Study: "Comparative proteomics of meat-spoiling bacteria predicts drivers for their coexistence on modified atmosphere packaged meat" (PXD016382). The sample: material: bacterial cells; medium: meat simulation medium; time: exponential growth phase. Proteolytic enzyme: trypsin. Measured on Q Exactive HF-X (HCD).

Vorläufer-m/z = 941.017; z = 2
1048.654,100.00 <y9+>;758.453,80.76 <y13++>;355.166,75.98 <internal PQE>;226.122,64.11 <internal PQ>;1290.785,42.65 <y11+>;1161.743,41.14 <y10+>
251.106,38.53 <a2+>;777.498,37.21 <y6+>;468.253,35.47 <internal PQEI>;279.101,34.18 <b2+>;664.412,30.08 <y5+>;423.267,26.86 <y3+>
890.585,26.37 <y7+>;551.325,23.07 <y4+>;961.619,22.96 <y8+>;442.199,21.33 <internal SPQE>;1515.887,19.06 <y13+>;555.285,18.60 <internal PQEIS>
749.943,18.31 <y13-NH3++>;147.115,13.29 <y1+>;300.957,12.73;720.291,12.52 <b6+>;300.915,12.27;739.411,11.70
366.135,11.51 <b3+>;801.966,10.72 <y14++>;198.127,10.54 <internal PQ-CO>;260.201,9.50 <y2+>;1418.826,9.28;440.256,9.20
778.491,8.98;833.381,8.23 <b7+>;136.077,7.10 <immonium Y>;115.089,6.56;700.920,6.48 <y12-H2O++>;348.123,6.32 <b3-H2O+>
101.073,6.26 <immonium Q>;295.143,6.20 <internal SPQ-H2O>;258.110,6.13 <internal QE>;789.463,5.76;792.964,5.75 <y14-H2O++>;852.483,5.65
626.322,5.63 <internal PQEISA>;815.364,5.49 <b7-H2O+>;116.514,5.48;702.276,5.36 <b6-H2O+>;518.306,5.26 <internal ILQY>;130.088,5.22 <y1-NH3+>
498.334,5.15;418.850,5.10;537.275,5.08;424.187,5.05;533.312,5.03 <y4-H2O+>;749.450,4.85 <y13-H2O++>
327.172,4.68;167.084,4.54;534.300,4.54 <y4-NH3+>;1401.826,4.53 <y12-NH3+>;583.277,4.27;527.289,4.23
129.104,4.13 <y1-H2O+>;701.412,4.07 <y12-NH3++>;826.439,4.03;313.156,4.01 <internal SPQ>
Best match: DYSPQEISAIILQYLK
Confidence: firm
Formula: C87H137N19O27
Calculated monoisotopic mass: 1879.9931 Da
Share of listed intensity explained: 88%
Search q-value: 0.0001
Source protein: Chaperone protein DnaK (dnaK, A0A1D2KP24)
Organism: Brochothrix thermosphacta
Neutral mass: 1880.019 Da
Residues whose order the peaks leave open: D1-Y2, P4-Q5